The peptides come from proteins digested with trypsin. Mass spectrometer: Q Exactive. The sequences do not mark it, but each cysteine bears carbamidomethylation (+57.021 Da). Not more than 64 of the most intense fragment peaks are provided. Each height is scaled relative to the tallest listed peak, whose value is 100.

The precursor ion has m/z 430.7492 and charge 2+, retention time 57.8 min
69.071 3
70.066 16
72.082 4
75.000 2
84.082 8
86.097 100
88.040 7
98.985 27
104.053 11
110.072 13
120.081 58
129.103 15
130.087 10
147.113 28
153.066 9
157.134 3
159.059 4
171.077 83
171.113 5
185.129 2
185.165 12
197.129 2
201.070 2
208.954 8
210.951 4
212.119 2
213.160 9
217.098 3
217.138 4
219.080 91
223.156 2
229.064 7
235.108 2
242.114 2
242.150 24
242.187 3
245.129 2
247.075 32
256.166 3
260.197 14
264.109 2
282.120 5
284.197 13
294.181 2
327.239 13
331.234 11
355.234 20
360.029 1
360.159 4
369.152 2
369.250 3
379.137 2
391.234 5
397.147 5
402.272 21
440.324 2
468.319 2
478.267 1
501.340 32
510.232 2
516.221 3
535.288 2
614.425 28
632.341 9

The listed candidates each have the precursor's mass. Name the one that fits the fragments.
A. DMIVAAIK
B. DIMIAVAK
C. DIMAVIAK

Answer: A, DMIVAAIK.

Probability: 99%
Peak labels: {"Imm-V": 72.082, "Imm-K-NH3": 84.082, "Imm-L/I": 86.097, "a1": 88.040, "Imm-M": 104.053, "y1-H2O": 129.103, "y1-NH3": 130.087, "y1": 147.113, "int. AI-CO": 157.134, "int. VA": 171.113, "int. AI": 185.129, "int. IV-CO": 185.165, "int. IV": 213.160, "a2": 219.080, "b2-H2O": 229.064, "int. VAA": 242.150, "y2-H2O": 242.187, "b2": 247.075, "int. AAI": 256.166, "y2": 260.197, "int. IVA": 284.197, "y3": 331.234, "int. IVAA": 355.234, "b3": 360.159, "y4": 402.272, "y5": 501.340, "y6": 614.425}